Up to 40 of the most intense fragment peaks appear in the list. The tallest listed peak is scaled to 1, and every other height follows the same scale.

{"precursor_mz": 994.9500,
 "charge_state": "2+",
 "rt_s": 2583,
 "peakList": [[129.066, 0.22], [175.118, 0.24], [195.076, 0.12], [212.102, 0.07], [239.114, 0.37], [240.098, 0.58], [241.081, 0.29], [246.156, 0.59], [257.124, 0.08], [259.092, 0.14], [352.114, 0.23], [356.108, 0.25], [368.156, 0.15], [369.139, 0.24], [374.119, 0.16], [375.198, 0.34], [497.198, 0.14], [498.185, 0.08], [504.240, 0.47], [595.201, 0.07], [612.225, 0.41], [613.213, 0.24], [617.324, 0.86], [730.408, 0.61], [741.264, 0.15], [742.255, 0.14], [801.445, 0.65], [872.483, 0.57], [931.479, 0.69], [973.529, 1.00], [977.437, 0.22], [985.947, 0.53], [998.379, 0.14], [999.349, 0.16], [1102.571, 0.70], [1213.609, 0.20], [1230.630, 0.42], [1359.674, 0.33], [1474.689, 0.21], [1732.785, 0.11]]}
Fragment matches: 175.118 y1, 246.156 y2, 375.198 y3, 504.240 y4, 617.324 y5, 730.408 y6, 801.445 y7, 872.483 y8, 973.529 y9, 1102.571 y10, 1230.630 y11, 1359.674 y12, 1474.689 y13, 1732.785 y15, 257.124 b2, 1213.609 y11-NH3, 239.114 b2-H2O, 240.098 b2-NH3, 368.156 b3-H2O, 369.139 b3-NH3, 497.198 b4-H2O, 498.185 b4-NH3, 612.225 b5-H2O, 613.213 b5-NH3, 741.264 b6-H2O, 742.255 b6-NH3, 999.349 b8-NH3, 985.947 precursor-H2O(2+), 241.081 internal EE-H2O, 259.092 internal EE, 356.108 internal EED-H2O, 374.119 internal EED
Top candidate: QQEEDEQETAALLEEAR
Estimated confidence: firm
Other candidates: none close
Chemical formula: C80H129N23O36
Monoisotopic mass: 1987.8971 Da
Precursor mass error: -5.8 ppm
Share of listed intensity explained: 87%
Cleavages seen: 14 of 16
Observed mass: 1987.885 Da

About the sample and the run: Source organism: Homo sapiens. Tandem mass spectra were obtained by HCD.